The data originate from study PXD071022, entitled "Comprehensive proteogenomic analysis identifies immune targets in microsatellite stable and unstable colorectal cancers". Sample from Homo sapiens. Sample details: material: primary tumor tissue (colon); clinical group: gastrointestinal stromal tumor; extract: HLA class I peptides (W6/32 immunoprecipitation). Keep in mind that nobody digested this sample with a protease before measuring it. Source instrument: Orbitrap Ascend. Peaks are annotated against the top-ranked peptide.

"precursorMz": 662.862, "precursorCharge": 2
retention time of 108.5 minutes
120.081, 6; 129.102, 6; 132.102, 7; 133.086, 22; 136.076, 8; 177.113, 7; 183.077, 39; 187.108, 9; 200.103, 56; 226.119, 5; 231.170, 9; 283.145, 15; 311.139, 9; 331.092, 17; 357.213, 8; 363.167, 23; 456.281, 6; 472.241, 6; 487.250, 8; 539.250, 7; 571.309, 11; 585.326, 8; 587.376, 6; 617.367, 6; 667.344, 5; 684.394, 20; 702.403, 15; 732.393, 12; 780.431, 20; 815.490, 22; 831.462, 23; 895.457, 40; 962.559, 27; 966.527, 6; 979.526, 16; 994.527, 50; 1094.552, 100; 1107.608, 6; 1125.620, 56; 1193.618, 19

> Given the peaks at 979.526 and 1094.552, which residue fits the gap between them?
The spacing comes out at 115.026. That corresponds to aspartate (D), residue mass 115.027.

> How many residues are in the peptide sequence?
Number of residues: 11.

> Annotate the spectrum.
y(1) +I = 132.10; y(2) +V = 231.17; y(5) +KID = 587.38; y(6) +D = 702.40; y(7) +L = 815.49; y(8) +F = 962.56; y(9) +Y = 1125.62; b(2) +AQ = 200.10; b(3) +Y = 363.17; b(8) = 979.53; b(9) +D = 1094.55; b(10) +V = 1193.62; y(6)-H2O = 684.39; y(9)-H2O = 1107.61; b(2)-NH3 = 183.08; internal YF-CO = 283.15; internal YF = 311.14; internal LDK = 357.21; internal KIDV = 456.28; internal DKID = 472.24; internal YFLD = 539.25; F immonium = 120.08; Y immonium = 136.08

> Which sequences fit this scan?
1. AQYFLDKIDVI (almost certain, 99%)

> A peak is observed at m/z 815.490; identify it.
Peak m/z 815.490 -> y(7): the last 7 residues (LDKIDVI), charge 1+.